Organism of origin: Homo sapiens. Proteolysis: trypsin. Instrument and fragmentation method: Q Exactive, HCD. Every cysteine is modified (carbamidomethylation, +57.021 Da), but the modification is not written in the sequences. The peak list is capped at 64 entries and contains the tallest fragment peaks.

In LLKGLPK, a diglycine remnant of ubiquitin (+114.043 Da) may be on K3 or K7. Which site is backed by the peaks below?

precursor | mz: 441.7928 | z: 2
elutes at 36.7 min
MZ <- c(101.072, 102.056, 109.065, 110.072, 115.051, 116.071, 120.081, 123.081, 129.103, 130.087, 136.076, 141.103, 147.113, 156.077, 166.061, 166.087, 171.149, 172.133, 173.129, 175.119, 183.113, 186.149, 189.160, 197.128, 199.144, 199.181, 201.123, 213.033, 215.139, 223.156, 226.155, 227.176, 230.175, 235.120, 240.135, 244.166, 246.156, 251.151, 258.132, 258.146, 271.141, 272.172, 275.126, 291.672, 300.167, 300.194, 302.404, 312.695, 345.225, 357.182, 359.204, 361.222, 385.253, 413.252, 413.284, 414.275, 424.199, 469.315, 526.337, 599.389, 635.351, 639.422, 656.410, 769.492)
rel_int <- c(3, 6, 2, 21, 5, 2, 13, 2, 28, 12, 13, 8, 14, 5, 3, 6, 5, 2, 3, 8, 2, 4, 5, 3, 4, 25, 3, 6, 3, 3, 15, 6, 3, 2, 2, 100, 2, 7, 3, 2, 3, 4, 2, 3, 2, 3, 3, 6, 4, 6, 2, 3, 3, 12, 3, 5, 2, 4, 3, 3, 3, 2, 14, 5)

What is seen for y1 at 147.113, y2 at 244.166 and y4 at 414.275 fits K3 and does not fit K7. The position is K3, as in LLK(gg)GLPK.

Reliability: near certain, 99%
Assigned peaks: y1-H2O at 129.103, y1-NH3 at 130.087, y1 at 147.113, a2 at 199.181, y2-H2O at 226.155, b2 at 227.176, y2 at 244.166, int K(gg)G-CO at 272.172, int K(gg)G at 300.167, y6²⁺ at 385.253, int LK(gg)G at 413.252, y4 at 414.275, b3 at 469.315, b4 at 526.337, b5 at 639.422, y5 at 656.410, y6 at 769.492